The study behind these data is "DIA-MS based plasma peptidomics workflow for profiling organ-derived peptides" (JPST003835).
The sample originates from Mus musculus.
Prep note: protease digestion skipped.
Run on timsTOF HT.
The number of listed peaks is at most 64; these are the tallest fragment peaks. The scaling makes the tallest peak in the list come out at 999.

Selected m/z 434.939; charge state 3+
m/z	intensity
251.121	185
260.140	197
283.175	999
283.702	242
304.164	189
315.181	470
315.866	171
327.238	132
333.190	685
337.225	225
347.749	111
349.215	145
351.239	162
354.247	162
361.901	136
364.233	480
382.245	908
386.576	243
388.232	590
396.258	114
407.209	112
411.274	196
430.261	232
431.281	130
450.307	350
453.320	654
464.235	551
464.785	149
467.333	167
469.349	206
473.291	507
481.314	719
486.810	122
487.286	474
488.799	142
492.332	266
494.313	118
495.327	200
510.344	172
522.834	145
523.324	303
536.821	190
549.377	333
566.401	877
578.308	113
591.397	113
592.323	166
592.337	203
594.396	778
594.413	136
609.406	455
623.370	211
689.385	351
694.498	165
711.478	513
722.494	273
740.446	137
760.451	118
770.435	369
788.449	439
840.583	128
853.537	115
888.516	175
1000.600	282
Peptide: GKFMKPGKVVLV
Reliability: 0.99
PTMs: none | Monoisotopic mass: 1301.7893 Da | Explained intensity: 18% | Cleavages seen: 6 of 11 | Neutral mass: 1301.795 Da | Stretches of unproven order: G1-F3, G7-V9, L11-V12
Peak labels:
711.478,y7
333.190,b3
464.235,b4
592.323,b5
689.385,b6
487.286,b9(2+)
536.821,b10(2+)
315.181,b3-18